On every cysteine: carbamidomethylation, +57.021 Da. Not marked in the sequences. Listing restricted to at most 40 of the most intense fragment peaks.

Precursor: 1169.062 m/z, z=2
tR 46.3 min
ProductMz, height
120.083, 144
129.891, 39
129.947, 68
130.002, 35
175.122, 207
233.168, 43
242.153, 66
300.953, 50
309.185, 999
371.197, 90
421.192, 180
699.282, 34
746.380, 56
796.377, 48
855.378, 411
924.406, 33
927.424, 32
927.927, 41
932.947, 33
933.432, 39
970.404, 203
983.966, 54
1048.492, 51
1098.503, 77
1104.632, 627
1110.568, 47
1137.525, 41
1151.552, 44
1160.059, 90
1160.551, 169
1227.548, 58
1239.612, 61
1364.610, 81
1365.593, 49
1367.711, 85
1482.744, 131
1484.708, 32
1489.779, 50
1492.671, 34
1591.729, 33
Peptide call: LQELFDVQHEKN(deam)GVYDMDR
Confidence: 99%
Elemental formula: C101H153N27O35S
Theoretical neutral mass: 2336.0743 Da
Matched intensity: 53%
Bond coverage: 13 of 18
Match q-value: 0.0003
Protein match: Formate acetyltransferase (pflB, A0AAW8RFT6)
Protein's organism: Carnobacterium divergens
Order taken from the database: L1-Q2, F5-D6, G13-V14, Y15-D16, M17-D18
Annotated peaks:
Imm-F: 120.083
y1: 175.122
b2: 242.153
b3: 371.197
y3: 421.192
y5: 699.282
b6: 746.380
y13++: 796.377
y7: 855.378
y15++: 927.424
y15++ M+1: 927.927
y8: 970.404
y16++: 983.966
y17++: 1048.492
y9: 1098.503
b9: 1110.568
precursor-H2O++: 1160.059
precursor-NH3++: 1160.551
y10: 1227.548
b10: 1239.612
y11: 1364.610
b11: 1367.711
b12: 1482.744
y12: 1492.671
y13: 1591.729

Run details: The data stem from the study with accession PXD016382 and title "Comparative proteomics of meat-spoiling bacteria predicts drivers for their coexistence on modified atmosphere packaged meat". Sample conditions: material: bacterial cells; medium: meat simulation medium; time: exponential growth phase. Protein digestion was performed with trypsin. Recorded with HCD fragmentation (instrument: Q Exactive HF-X).